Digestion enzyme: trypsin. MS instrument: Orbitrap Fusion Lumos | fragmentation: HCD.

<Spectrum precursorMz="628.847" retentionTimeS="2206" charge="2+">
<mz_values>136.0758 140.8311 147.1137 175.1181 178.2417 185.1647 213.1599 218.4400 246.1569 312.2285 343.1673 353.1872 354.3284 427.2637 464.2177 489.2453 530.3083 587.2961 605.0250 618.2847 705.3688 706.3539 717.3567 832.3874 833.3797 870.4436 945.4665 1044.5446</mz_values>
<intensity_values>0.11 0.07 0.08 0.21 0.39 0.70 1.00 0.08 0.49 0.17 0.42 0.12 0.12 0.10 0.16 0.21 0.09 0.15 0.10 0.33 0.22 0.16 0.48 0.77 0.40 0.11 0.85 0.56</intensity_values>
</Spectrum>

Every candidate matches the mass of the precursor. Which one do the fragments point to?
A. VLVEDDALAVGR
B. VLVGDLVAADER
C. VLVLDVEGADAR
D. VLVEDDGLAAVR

Candidate C: VLVLDVEGADAR. b and y ion matches: 5 for A, 5 for B, 10 for C and 5 for D.

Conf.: confident
Peak annotations: b2 213.16; y9 945.47; y8 832.39; a2 185.16; y10 1044.54; y2 246.16; y7 717.36; y3-H2O 343.17; y6 618.28; y1 175.12; y5 489.25; b3 312.23